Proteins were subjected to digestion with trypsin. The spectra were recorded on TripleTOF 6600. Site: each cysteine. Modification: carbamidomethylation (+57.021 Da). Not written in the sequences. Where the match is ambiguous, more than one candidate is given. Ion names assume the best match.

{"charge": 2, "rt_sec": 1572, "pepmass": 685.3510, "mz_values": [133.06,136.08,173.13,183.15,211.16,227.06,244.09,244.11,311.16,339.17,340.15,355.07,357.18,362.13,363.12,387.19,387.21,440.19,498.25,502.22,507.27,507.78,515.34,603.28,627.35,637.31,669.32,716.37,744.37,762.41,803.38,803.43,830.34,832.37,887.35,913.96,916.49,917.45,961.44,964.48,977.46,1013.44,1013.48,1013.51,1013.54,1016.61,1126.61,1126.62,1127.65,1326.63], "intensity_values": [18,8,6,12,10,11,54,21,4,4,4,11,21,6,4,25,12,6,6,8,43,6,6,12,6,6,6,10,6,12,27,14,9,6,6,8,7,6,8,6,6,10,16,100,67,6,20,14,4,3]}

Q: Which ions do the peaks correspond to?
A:
y4 502.22
y5 +T 603.28
y7 +SI 803.38
y8 +L 916.49
y9 +P 1013.54
y9 2+ 507.27
y10 +L 1126.61
b2 +DQ 244.09
b3 +L 357.18
b2-NH3 227.06
b3-H2O 339.17
b3-NH3 340.15
b6-NH3 637.31

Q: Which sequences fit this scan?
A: DQLPLSITDPDR 0.99

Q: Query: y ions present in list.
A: y4, y5, y7, y8, y9 and y10.